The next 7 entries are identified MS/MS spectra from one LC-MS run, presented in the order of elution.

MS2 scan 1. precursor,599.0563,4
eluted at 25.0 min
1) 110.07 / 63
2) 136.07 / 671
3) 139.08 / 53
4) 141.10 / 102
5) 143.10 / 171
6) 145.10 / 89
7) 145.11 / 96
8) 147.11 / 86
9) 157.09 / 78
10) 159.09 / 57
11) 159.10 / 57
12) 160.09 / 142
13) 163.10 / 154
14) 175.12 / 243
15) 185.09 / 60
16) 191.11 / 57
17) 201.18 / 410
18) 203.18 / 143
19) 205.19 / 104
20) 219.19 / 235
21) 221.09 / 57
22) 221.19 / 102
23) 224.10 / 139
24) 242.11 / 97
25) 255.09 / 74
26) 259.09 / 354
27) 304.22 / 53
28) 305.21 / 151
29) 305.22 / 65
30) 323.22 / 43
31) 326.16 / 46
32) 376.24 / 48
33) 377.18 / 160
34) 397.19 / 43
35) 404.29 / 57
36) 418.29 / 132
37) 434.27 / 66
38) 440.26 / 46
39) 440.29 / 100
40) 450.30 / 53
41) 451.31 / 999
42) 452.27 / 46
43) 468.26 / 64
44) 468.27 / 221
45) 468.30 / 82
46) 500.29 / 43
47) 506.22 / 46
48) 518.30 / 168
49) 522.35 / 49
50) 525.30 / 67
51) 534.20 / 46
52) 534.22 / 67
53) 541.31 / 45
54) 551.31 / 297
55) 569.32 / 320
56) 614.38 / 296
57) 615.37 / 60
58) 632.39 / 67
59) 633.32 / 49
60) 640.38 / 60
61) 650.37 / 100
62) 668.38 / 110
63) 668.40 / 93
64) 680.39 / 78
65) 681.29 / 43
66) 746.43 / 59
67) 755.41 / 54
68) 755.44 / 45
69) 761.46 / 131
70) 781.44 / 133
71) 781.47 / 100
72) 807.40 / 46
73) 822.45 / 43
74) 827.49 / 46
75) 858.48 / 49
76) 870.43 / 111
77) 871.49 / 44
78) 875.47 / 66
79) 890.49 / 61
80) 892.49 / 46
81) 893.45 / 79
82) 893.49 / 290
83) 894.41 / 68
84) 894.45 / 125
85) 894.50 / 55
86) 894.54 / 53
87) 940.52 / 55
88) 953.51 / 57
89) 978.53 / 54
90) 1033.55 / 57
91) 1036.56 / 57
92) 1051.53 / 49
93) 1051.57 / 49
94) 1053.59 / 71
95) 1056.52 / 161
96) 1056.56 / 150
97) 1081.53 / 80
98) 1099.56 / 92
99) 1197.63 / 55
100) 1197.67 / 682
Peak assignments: 614.38 -> y2 +YK[+304.2054] | 761.46 -> y3 +F | 890.49 -> y4 +E | 1197.63 -> y7 +SGY | 468.27 -> b1 +[+304.2054]-Y | 569.32 -> b2 +T | 668.40 -> b3 +V | 755.41 -> b4 +S | 1099.56 -> b7 +DTQ | 551.31 -> b2-H2O | 650.37 -> b3-H2O | 1081.53 -> b7-H2O | 440.29 -> a1 | 534.22 -> int PSGYE | 681.29 -> int PSGYEF | 136.07 -> Y immonium
Ranked matches:
- [+304.2054]-YTVSDTQPSGYEFYK[+304.2054]	very strong
Theoretical neutral mass: 2392.2048 Da
Mass error: -3.6 ppm
Protein: S-layer protein (TEU_07190, A0A097QUH3)
Precursor neutral mass: 2392.196 Da
Order not shown by the fragments: D5-Q7, S9-Y11, Y14-K15

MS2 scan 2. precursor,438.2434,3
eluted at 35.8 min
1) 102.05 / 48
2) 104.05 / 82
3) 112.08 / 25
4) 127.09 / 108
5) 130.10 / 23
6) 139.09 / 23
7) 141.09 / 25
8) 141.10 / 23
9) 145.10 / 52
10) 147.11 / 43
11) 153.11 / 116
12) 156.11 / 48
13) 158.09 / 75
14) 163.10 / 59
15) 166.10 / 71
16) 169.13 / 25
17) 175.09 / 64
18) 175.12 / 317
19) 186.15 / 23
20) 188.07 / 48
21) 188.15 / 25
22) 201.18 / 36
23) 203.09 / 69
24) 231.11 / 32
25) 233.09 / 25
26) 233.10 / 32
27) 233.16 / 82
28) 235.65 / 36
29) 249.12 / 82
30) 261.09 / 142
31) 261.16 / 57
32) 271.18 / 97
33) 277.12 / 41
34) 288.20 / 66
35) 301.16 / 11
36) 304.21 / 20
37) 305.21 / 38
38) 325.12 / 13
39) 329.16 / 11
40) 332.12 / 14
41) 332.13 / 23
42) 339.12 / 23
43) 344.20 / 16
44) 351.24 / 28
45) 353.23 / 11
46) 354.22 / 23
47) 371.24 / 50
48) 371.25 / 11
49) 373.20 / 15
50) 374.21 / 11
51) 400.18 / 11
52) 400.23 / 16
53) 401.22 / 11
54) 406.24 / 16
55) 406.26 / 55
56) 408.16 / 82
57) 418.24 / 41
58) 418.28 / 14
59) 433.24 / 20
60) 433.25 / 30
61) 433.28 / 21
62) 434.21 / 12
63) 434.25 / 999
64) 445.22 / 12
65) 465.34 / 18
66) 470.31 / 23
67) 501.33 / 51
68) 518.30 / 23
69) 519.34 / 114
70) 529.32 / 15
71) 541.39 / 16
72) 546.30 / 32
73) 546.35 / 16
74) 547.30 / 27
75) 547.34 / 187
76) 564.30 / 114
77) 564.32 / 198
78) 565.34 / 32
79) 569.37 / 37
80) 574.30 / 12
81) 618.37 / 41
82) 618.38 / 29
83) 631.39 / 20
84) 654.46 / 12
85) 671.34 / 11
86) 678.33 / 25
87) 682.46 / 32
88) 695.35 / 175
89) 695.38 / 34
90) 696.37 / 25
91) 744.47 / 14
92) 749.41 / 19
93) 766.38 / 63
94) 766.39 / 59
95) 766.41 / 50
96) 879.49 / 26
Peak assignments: 175.12 -> y1 +R | 288.20 -> y2 +L | 564.32 -> y4 +EF | 695.35 -> y5 +M | 766.39 -> y6 +A | 879.49 -> y7 +L | 434.25 -> b1 +[+304.2054]-E | 547.34 -> b2 +L | 618.38 -> b3 +A | 749.41 -> b4 +M | 158.09 -> y1-NH3 | 271.18 -> y2-NH3 | 546.30 -> y4-H2O | 547.30 -> y4-NH3 | 678.33 -> y5-NH3 | 529.32 -> b2-H2O | 406.26 -> a1 | 519.34 -> a2 | 175.09 -> int AM-CO | 203.09 -> int AM | 233.16 -> int FL-CO | 261.09 -> int ME | 261.16 -> int FL | 277.12 -> int EF | 102.05 -> E immonium | 104.05 -> M immonium | 305.21 -> intact tag
Ranked matches:
- [+304.2054]-ELAMEFLR	very strong
Theoretical neutral mass: 1311.7164 Da
Mass error: -6.1 ppm
Protein: Molybdate/tungstate-binding protein WtpA (TEU_00085, A0A097QQW7)
Precursor neutral mass: 1311.708 Da
Order not shown by the fragments: E5-F6

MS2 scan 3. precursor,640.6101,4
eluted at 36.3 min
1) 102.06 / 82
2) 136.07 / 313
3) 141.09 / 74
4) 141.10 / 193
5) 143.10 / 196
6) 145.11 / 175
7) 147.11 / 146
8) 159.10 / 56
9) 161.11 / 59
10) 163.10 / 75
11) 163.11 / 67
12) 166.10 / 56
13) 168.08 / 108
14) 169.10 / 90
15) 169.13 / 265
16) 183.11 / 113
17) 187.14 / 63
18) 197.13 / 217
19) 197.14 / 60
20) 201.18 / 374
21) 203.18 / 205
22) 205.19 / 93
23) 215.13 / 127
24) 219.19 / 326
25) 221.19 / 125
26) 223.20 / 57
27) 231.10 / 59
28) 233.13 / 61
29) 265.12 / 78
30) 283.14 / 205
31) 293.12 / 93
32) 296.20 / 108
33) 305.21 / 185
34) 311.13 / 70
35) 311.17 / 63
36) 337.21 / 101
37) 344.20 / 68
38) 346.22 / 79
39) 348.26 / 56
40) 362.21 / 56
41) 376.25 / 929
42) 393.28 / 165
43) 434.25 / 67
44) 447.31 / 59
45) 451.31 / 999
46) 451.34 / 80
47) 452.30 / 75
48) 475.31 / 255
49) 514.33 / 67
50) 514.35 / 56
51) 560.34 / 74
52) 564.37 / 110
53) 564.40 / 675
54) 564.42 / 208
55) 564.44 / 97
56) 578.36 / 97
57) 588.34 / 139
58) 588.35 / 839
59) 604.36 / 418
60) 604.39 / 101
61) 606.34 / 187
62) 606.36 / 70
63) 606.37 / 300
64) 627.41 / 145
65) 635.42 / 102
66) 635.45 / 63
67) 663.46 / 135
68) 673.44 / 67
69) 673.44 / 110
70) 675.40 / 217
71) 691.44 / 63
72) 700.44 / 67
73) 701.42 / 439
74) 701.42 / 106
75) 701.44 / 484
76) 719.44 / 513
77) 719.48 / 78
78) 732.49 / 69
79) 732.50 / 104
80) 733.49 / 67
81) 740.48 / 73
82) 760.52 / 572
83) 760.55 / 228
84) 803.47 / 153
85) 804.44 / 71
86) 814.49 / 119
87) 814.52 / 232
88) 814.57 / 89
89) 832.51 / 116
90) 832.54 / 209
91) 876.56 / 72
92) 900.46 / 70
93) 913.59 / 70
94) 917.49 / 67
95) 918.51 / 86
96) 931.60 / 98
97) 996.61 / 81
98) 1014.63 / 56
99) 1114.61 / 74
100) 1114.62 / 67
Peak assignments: 451.31 -> y1 +K[+304.2054] | 564.40 -> y2 +L | 635.42 -> y3 +A | 732.49 -> y4 +P | 876.56 -> y6 +GS | 376.25 -> b1 +[+304.2054]-A | 475.31 -> b2 +V | 604.36 -> b3 +E | 675.40 -> b4 +A | 803.47 -> b5 +Q | 917.49 -> b6 +N | 900.46 -> b6-NH3 | 1114.61 -> b8-NH3 | 348.26 -> a1 | 447.31 -> a2 | 362.21 -> int TIF | 102.06 -> E immonium | 136.07 -> Y immonium
Ranked matches:
- [+304.2054]-AVEAQNLTIFYEGSPALK[+304.2054]	very strong
Theoretical neutral mass: 2558.4206 Da
Mass error: -3.6 ppm
Protein: ABC transporter (TEU_10570, A0A097QW73)
Precursor neutral mass: 2558.411 Da
Order not shown by the fragments: L7-E12, G13-S14

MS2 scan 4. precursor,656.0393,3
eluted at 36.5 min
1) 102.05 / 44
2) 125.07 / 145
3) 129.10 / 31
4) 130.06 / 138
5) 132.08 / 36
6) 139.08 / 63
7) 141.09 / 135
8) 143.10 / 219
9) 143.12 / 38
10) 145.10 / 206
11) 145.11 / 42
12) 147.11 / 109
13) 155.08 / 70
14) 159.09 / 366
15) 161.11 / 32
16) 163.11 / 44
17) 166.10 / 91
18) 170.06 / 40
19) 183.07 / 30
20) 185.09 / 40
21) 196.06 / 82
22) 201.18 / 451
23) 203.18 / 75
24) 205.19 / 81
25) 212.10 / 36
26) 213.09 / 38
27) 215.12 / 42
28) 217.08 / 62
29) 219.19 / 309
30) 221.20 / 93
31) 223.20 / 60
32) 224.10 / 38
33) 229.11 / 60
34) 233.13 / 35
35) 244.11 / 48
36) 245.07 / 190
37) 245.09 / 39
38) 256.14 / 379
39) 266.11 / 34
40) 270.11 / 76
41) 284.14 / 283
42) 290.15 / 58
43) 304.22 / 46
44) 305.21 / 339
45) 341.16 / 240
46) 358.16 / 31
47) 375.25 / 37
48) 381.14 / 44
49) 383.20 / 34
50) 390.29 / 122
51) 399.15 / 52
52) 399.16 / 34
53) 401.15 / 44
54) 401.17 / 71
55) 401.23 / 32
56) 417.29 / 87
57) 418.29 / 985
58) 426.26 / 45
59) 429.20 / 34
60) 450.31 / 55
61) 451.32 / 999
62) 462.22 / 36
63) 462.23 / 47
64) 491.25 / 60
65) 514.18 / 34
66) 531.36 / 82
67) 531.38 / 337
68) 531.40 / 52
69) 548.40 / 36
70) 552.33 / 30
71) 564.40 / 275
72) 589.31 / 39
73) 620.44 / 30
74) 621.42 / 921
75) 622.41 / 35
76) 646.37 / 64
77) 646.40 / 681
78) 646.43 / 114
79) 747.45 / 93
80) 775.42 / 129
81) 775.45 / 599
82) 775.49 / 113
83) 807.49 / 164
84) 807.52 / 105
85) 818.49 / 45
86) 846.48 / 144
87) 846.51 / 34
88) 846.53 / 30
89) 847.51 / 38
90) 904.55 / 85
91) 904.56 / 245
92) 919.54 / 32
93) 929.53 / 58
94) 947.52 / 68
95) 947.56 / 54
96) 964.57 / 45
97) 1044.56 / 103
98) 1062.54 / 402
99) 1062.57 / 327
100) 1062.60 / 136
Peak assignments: 451.32 -> y1 +K[+304.2054] | 564.40 -> y2 +I | 621.42 -> y3 +G | 807.49 -> y4 +W | 904.55 -> y5 +P | 418.29 -> b1 +[+304.2054]-I | 531.38 -> b2 +I | 646.40 -> b3 +D | 775.45 -> b4 +E | 846.48 -> b5 +A | 947.52 -> b6 +T | 1062.57 -> b7 +D | 929.53 -> b6-H2O | 1044.56 -> b7-H2O | 747.45 -> a4 | 818.49 -> a5 | 919.54 -> a6 | 213.09 -> int DP | 217.08 -> int TD | 245.07 -> int DE | 256.14 -> int PW-CO | 284.14 -> int PW | 358.16 -> int IDE | 399.16 -> int DPW | 429.20 -> int IDEA | 159.09 -> W immonium | 305.21 -> intact tag
Ranked matches:
- [+304.2054]-IIDEATDPWGIK[+304.2054]	very strong
Theoretical neutral mass: 1965.1033 Da
Mass error: -3.6 ppm
Protein: Prokaryotic stomatin (TEU_10960, A0A097QWE9)
Precursor neutral mass: 1965.096 Da
Order not shown by the fragments: none

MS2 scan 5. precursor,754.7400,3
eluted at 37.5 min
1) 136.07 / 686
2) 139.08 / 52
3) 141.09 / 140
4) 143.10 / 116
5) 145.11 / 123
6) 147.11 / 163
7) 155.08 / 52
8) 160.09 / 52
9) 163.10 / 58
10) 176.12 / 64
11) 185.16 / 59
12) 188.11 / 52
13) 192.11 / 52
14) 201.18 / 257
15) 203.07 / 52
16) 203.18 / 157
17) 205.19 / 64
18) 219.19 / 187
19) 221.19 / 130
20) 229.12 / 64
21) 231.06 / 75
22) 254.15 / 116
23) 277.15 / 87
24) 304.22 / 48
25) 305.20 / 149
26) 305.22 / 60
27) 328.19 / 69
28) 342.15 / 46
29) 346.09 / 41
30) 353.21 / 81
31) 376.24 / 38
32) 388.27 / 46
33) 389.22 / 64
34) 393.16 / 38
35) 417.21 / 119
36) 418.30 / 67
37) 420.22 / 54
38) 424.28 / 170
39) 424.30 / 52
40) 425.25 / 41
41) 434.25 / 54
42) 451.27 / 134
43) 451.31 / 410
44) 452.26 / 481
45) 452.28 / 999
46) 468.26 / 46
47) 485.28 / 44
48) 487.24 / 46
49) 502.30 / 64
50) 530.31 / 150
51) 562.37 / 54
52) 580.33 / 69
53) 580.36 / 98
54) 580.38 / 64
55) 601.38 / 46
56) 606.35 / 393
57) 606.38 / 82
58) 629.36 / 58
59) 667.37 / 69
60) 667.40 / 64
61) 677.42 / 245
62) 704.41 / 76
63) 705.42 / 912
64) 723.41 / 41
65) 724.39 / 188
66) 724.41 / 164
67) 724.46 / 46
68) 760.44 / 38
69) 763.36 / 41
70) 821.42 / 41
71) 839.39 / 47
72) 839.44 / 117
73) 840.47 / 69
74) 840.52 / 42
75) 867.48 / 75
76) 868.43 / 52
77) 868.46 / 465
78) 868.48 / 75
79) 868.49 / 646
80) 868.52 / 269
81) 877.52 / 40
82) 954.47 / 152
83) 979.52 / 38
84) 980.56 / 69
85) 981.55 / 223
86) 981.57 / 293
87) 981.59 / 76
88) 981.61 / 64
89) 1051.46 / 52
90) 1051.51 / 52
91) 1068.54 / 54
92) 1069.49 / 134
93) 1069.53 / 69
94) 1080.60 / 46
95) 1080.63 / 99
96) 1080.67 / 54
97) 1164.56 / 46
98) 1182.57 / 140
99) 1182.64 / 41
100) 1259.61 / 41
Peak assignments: 451.31 -> y1 +K[+304.2054] | 580.36 -> y2 +E | 667.40 -> y3 +S | 724.41 -> y4 +G | 839.44 -> y5 +D | 420.22 -> y5²⁺ | 954.47 -> y6 +D | 1069.49 -> y7 +D | 1182.57 -> y8 +I | 452.28 -> b1 +[+304.2054]-F | 606.35 -> b3 +PG | 705.42 -> b4 +V | 868.49 -> b5 +Y | 981.57 -> b6 +I | 1080.63 -> b7 +V | 821.42 -> y5-H2O | 1164.56 -> y8-H2O | 677.42 -> a4 | 155.08 -> int PG | 203.07 -> int DD-CO | 231.06 -> int DD | 254.15 -> int PGV | 277.15 -> int YI | 328.19 -> int VID | 346.09 -> int DDD | 417.21 -> int PGVY | 629.36 -> int PGVYIV | 136.07 -> Y immonium
Ranked matches:
- [+304.2054]-FPGVYIVIDDDGSEK[+304.2054]	very strong
Theoretical neutral mass: 2261.2041 Da
Mass error: -2.6 ppm
Protein: Fibrillarin-like rRNA/tRNA 2'-O-methyltransferase (flpA, A0A097QR47)
Precursor neutral mass: 2261.198 Da
Order not shown by the fragments: P2-G3

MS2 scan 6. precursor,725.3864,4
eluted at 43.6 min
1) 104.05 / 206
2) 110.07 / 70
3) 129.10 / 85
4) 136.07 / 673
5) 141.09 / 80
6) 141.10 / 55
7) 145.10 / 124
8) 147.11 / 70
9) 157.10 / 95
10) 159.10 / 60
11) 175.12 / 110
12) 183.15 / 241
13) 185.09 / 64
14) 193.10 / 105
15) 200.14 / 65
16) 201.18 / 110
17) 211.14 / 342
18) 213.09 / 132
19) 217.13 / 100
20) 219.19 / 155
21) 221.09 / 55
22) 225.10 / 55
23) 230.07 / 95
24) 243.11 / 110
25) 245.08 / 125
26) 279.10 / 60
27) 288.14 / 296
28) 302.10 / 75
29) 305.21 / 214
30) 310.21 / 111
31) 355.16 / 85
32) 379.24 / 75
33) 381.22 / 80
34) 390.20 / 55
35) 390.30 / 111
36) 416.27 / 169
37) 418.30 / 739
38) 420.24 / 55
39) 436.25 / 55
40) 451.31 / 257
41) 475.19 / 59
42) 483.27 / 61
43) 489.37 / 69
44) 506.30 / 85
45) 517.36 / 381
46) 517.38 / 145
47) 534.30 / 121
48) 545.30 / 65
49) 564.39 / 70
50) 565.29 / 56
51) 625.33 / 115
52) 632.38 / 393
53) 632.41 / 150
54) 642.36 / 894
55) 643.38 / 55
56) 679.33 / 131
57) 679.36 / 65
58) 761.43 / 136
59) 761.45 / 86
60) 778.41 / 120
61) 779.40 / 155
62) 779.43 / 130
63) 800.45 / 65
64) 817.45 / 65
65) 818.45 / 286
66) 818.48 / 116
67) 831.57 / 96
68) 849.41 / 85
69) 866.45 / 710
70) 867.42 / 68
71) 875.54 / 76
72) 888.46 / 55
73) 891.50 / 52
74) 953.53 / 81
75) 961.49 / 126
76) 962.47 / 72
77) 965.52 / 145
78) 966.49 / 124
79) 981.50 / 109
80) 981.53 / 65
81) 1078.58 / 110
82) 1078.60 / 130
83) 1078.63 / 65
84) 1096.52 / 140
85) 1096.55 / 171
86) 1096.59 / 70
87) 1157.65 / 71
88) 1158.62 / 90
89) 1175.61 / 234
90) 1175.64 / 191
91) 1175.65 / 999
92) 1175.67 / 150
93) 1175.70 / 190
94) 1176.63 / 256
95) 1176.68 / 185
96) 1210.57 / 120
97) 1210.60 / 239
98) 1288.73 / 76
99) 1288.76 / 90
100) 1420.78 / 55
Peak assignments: 175.12 -> y1 +R | 416.27 -> y3 +QI | 545.30 -> y4 +E | 642.36 -> y5 +P | 779.43 -> y6 +H | 390.20 -> y6²⁺ | 866.45 -> y7 +S | 965.52 -> y8 +V | 483.27 -> y8²⁺ | 1078.60 -> y9 +L | 1175.65 -> y10 +P | 1288.73 -> y11 +L | 418.30 -> b1 +[+304.2054]-L | 517.36 -> b2 +V | 632.38 -> b3 +D | 761.43 -> b4 +E | 818.45 -> b5 +G | 981.53 -> b6 +Y | 1096.55 -> b7 +D | 1210.60 -> b8 +N | 625.33 -> y5-NH3 | 849.41 -> y7-NH3 | 1157.65 -> y10-H2O | 1158.62 -> y10-NH3 | 800.45 -> b5-H2O | 390.30 -> a1 | 489.37 -> a2 | 953.53 -> a6 | 129.10 -> int GV-CO | 157.10 -> int GV | 193.10 -> int GY-CO | 211.14 -> int LP | 221.09 -> int GY | 225.10 -> int SH | 245.08 -> int DE | 279.10 -> int YD | 288.14 -> int GVM | 104.05 -> M immonium | 110.07 -> H immonium | 136.07 -> Y immonium | 305.21 -> intact tag
Ranked matches:
- [+304.2054]-LVDEGYDNIGVMLPLVSHPEQIR	very strong
Theoretical neutral mass: 2897.5264 Da
Mass error: -3.4 ppm
Protein: Phosphoenolpyruvate synthase (TEU_06000, A0A097QTV2)
Precursor neutral mass: 2897.516 Da
Order not shown by the fragments: I9-M12, Q21-I22

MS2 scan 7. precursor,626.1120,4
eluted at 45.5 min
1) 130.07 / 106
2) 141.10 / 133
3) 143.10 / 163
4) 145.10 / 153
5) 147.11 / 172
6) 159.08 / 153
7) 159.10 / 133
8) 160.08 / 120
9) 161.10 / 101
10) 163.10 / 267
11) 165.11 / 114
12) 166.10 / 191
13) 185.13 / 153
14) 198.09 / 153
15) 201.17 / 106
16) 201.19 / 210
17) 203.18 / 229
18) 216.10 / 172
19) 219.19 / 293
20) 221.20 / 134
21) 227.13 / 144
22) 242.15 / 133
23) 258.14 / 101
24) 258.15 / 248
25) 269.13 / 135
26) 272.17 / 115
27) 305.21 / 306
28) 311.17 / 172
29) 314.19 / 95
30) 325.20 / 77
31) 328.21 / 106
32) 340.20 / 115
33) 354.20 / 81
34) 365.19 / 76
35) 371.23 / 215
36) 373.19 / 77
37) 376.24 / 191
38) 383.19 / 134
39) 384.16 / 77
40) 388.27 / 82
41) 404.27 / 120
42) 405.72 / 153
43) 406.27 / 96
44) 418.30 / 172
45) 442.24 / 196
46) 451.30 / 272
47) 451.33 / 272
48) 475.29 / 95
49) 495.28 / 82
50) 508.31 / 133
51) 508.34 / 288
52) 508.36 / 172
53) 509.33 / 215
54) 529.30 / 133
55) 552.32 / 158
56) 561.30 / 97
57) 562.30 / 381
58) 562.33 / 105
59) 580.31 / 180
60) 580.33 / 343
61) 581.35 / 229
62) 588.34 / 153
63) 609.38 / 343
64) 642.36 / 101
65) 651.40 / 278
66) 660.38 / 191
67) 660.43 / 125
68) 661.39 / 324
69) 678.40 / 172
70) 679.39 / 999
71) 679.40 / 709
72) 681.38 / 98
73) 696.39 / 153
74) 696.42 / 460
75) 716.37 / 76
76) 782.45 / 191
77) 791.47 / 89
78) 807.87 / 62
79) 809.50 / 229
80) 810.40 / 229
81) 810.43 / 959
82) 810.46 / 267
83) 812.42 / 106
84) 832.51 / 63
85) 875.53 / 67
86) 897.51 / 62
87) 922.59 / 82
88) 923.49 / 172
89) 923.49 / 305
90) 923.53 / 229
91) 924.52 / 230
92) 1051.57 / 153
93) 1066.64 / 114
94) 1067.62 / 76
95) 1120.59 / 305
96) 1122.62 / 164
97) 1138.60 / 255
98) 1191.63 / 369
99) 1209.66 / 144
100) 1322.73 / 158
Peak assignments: 451.33 -> y1 +K[+304.2054] | 508.34 -> y2 +G | 609.38 -> y3 +T | 696.42 -> y4 +S | 809.50 -> y5 +L | 922.59 -> y6 +L | 1066.64 -> y8 +SG | 406.27 -> b1 +[+304.2054]-T | 580.33 -> b3 +SS | 679.39 -> b4 +V | 810.43 -> b5 +M | 923.53 -> b6 +L | 1051.57 -> b7 +Q | 1138.60 -> b8 +S | 1209.66 -> b9 +A | 1322.73 -> b10 +L | 678.40 -> y4-H2O | 340.20 -> y4-NH3²⁺ | 475.29 -> b2-H2O | 661.39 -> b4-H2O | 1120.59 -> b8-H2O | 1191.63 -> b9-H2O | 651.40 -> a4 | 371.23 -> int LISG
Ranked matches:
- [+304.2054]-TSSVMLQSALISGLLSTGK[+304.2054]	very strong
Theoretical neutral mass: 2500.4396 Da
Mass error: -8.3 ppm
Protein: Phosphopentomutase (TEU_03465, A0A097QSK5)
Precursor neutral mass: 2500.419 Da
Order not shown by the fragments: S12-G13

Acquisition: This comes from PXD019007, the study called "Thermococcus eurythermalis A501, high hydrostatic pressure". organism=Thermococcus eurythermalis. Recorded for this sample: strain: A501; material: cells; medium: Thermococcales rich medium; genome: CP008887-CP008888. The enzyme used for digestion was trypsin. Instrument | TripleTOF 5600.